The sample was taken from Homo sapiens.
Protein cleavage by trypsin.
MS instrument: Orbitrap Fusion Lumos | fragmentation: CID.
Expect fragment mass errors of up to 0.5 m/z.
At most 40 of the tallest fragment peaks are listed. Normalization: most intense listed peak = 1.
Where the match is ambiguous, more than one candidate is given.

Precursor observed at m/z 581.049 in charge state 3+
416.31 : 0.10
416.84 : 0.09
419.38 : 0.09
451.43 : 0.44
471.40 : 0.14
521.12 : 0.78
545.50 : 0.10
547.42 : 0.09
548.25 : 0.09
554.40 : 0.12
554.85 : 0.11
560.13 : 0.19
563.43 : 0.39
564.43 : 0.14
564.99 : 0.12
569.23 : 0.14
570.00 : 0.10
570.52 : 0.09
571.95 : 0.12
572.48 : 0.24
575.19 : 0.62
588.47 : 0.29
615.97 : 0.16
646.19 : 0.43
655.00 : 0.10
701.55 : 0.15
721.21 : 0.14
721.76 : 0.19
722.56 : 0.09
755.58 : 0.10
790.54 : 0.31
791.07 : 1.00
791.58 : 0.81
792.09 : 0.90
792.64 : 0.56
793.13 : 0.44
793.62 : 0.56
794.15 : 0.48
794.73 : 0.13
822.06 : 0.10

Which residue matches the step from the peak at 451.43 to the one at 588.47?
The spacing comes out at 137.04. That corresponds to histidine (H), residue mass 137.06.

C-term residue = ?
K, lysine.

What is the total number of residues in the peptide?
Peptide length = 7 residues.

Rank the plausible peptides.
[+304.2071]-K[+304.2071]GFVLHK[+304.2071]
Confidence in the match: almost certain, 98%
Close rivals: none

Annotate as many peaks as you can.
[(521.12, "b4(2+)"), (575.19, "p-18(3+)"), (451.43, "y1"), (646.19, "b6(2+)"), (588.47, "y2"), (701.55, "y3"), (471.40, "b3(2+)")]